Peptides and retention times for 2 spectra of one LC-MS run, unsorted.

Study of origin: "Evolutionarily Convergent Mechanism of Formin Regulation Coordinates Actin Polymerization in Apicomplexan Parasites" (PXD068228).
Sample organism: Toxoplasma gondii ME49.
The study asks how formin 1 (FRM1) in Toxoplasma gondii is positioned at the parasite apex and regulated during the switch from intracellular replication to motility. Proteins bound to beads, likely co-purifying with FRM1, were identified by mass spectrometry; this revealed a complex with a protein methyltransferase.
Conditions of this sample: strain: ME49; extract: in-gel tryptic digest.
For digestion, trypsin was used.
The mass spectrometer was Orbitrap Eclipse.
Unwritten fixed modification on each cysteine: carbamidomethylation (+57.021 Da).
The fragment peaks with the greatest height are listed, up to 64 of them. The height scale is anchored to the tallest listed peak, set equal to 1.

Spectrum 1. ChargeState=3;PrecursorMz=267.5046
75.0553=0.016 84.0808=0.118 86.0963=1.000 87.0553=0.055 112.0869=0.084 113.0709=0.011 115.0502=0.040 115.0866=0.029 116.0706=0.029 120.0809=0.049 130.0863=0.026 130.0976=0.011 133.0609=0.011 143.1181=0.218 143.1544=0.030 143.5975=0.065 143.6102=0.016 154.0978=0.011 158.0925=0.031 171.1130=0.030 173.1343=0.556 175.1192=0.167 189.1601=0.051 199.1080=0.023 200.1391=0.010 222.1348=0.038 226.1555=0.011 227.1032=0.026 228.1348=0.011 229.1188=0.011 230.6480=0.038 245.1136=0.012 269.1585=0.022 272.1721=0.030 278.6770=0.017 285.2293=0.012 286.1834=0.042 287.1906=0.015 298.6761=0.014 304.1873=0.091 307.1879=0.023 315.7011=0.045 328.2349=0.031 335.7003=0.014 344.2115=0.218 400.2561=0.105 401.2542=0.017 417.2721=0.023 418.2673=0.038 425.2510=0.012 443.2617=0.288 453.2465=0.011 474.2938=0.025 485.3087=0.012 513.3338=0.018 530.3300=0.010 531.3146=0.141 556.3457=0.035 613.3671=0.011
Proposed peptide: LGGIDK(me3)R, probability 0.90
Assigned peaks: 86.0963 (imm. L/I); 87.0553 (int. GG-CO); 112.0869 (imm. R-NH3); 115.0502 (int. GG); 143.1181 (a2); 158.0925 (y1-NH3); 171.1130 (b2); 173.1343 (y2(2+)); 175.1192 (y1); 200.1391 (a3); 222.1348 (y3-NH3(2+)); 228.1348 (b3); 229.1188 (int. ID); 230.6480 (y3(2+)); 278.6770 (y4-NH3(2+)); 287.1906 (y4(2+)); 307.1879 (y5-NH3(2+)); 315.7011 (y5(2+)); 328.2349 (y2-NH3); 335.7003 (y6-NH3(2+)); 344.2115 (y6(2+)); 443.2617 (y3-NH3); 556.3457 (y4-NH3); 613.3671 (y5-NH3)
Elution time: 12.6 minutes

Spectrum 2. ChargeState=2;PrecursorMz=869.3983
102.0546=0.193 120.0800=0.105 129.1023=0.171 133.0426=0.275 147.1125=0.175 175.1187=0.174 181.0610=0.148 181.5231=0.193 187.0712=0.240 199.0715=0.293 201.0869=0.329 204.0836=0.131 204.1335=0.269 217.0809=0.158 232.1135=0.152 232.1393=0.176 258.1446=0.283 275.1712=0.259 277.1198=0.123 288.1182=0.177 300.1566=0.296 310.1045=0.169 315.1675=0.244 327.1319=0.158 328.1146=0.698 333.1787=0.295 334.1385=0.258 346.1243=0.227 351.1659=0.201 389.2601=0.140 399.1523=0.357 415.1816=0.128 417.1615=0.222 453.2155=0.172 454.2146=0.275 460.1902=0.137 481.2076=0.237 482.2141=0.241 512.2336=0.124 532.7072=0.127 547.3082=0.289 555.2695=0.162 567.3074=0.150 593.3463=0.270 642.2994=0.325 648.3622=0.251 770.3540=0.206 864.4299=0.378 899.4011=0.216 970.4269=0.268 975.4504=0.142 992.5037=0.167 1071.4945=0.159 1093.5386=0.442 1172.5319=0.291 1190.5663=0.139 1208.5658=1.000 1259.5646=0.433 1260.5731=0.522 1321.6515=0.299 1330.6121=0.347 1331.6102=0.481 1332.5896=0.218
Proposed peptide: ESEALDTQTDTTIEGK, probability 0.90
Assigned peaks: 102.0546 (a1); 129.1023 (y1-H2O); 147.1125 (y1); 187.0712 (int. EG); 199.0715 (b2-H2O); 201.0869 (int. EA); 204.1335 (y2); 217.0809 (b2); 288.1182 (int. SEA); 300.1566 (int. ALD); 315.1675 (y3-H2O); 328.1146 (b3-H2O); 333.1787 (y3); 346.1243 (b3); 399.1523 (b4-H2O); 417.1615 (b4); 512.2336 (b5-H2O); 547.3082 (y5); 648.3622 (y6); 864.4299 (y8); 975.4504 (y9-NH3); 1093.5386 (y10); 1190.5663 (y11-H2O); 1208.5658 (y11); 1321.6515 (y12)
Elution time: 39.6 minutes